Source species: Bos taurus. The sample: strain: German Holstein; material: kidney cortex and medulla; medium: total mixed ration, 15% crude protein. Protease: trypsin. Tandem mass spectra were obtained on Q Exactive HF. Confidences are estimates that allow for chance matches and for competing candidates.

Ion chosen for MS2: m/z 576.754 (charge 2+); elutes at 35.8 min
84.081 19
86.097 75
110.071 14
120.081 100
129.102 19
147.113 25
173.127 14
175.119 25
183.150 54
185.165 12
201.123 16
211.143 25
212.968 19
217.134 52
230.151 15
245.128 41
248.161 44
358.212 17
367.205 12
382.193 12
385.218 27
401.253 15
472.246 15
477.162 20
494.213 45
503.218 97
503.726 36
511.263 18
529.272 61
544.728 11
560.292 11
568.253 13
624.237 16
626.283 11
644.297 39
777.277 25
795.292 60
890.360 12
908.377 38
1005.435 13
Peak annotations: 147.113 y1; 248.161 y2; 385.218 y3; 472.246 y4; 529.272 y5; 644.297 y6; 795.292 y7; 908.377 y8; 1005.435 y9; 503.218 y9²⁺; 245.128 b2; 358.212 b3; 624.237 b5; 129.102 y1-H2O; 230.151 y2-H2O; 367.205 y3-H2O; 511.263 y5-H2O; 626.283 y6-H2O; 777.277 y7-H2O; 890.360 y8-H2O; 494.213 y9-H2O²⁺; 217.134 a2; 183.150 internal PL-CO; 211.143 internal PL; 477.162 internal PLC[Trioxidation]D; 84.081 imm(K-NH3); 86.097 imm(L/I); 110.071 imm(H); 120.081 imm(F)
First choice: FPLC[Trioxidation]DGSHTK
Conf.: very likely
Mods: trioxidation on C4
Formula: C48H73N13O18S
Calculated monoisotopic mass: 1151.4917 Da
Cleavages seen: 9 of 9
Source protein: CDGSH iron-sulfur domain-containing protein 1 (CISD1, Q3ZBU2)
Position in protein: 78-87
Organism: Bos taurus
Precursor neutral mass: 1151.493 Da
Stretches of unproven order: none